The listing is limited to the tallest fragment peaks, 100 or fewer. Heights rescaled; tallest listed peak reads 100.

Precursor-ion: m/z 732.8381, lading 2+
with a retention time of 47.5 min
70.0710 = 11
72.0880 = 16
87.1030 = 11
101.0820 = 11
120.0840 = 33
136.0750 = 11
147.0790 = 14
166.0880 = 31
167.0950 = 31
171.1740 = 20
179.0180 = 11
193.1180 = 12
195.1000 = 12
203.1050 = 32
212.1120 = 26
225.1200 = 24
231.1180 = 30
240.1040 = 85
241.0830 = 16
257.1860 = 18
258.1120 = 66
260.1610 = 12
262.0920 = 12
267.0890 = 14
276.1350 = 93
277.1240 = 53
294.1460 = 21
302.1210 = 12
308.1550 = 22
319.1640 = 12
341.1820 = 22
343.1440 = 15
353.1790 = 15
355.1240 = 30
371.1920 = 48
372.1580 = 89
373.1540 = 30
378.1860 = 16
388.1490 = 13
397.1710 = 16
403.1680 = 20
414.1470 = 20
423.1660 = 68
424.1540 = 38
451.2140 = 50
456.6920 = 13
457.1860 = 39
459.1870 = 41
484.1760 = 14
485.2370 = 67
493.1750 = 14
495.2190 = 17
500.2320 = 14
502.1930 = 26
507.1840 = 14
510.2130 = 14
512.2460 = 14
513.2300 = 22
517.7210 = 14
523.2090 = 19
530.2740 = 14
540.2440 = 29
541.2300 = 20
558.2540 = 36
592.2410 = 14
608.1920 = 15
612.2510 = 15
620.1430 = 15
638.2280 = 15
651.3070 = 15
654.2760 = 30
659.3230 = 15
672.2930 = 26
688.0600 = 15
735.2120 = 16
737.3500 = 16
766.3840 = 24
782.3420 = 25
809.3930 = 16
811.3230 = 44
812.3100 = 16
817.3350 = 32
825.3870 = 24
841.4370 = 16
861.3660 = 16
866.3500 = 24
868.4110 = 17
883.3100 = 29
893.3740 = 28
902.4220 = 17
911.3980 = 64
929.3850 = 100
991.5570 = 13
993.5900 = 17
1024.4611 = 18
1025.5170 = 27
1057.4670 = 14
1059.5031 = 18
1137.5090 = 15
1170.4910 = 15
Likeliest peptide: QENSVNQEIEQF
Probability correct: 0.99
Other contenders: n/a
Formula: C61H93N17O25
Calculated monoisotopic mass: 1463.6529 Da
Error: +6.0 ppm
Bonds covered: 8 of 11
Protein match: Structural maintenance of chromosomes protein 6 (SMC6, Q96SB8)
Species: Homo sapiens
Observed mass: 1463.662 Da
Stretches of unproven order: Q1-E2, Q7-E8, I9-E10
Peak labels: b(8) (929.3850) | y(2)-H2O (276.1350) | b(3) (372.1580) | b(2)-H2O (240.1040) | internal-NQEI (485.2370) | b(2) (258.1120) | b(8)-H2O (911.3980) | y(2)-NH3 (277.1240) | internal-QEI (371.1920) | b(4) (459.1870) | b(5) (558.2540) | imm F (120.0840) | y(1) (166.0880) | b(3)-NH3 (355.1240) | b(6)-H2O (654.2760) | b(5)-H2O (540.2440) | b(6) (672.2930) | b(7)-H2O (782.3420) | y(2) (294.1460) | b(5)-NH3 (541.2300) | b(9)-H2O (1024.4611) | b(2)-NH3 (241.0830)

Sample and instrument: The sample was sourced from Homo sapiens. Recorded for this sample: strain: LCL 721.220; material: B-lymphoblast cell line; genotype: HLA-B*44:05 with tapasin; extract: MHC class I immunoaffinity purified peptides, acid eluted; fraction: 6. Prep note: protease digestion skipped. MS/MS acquired on TripleTOF 5600.